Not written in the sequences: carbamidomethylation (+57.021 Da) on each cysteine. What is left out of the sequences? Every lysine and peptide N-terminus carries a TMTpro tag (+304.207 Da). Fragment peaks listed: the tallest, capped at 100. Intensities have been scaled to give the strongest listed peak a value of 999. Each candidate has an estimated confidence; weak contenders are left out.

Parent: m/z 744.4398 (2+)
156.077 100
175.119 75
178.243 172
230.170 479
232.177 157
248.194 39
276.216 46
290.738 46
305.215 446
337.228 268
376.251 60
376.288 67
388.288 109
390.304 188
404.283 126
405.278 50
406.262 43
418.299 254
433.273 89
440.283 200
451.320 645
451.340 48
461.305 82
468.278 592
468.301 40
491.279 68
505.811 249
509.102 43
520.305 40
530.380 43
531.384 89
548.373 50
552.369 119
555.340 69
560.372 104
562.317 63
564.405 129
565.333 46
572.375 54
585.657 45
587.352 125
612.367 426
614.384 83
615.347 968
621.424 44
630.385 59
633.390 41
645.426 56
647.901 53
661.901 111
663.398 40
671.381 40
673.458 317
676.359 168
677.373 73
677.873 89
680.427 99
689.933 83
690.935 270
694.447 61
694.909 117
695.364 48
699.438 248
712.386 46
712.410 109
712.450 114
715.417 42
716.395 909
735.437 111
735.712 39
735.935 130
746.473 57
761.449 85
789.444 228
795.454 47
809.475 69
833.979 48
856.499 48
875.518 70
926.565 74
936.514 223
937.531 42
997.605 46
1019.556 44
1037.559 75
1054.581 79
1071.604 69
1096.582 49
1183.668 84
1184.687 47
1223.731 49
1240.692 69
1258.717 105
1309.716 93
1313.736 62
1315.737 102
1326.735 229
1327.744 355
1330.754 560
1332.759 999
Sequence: GEANIFTK, high
Modified residues: only the fixed ones
Chemical formula: C55[13C]14H112N12[15N]4O19
From protein: Serine/threonine-protein kinase RIO2 (RIOK2, Q9BVS4)
Location: 524-531
Species: Homo sapiens
Observed mass: 1486.865 Da
Residues the ladder does not order: G1-E2
Ion assignments: whole tag = 305.215; y1 = 451.320; b2 = 491.279; y2 = 552.369; b3 = 562.317; b4 = 676.359; y3 = 699.438; prec-H2O^2 = 735.437; prec-NH3^2 = 735.935; a5 = 761.449; b5 = 789.444; y5 = 926.565; b6 = 936.514; y6 = 997.605; b7-H2O = 1019.556; b7 = 1037.559

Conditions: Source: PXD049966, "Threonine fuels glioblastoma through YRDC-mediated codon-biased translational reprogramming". The origin of the sample is Homo sapiens. The study asks how threonine and the tRNA t6A-modifying enzyme YRDC support elevated translation in glioblastoma stem cells. Proteomes of patient-derived glioblastoma stem cells grown in control or threonine-altered medium were compared using multiplexed TMTpro labelling. Cell pellets lysed in NP-40 buffer with protease and phosphatase inhibitors; 50 µg protein trypsin-digested, TMTpro labelled, fractionated, and analysed on an Orbitrap Fusion Lumos with MS2 acquisition. Recorded for this sample: strain: GSC456; material: glioblastoma stem cells; health: glioblastoma; fraction: 04. The digesting enzyme was trypsin. Note that the data were acquired on Orbitrap Fusion Lumos with HCD fragmentation.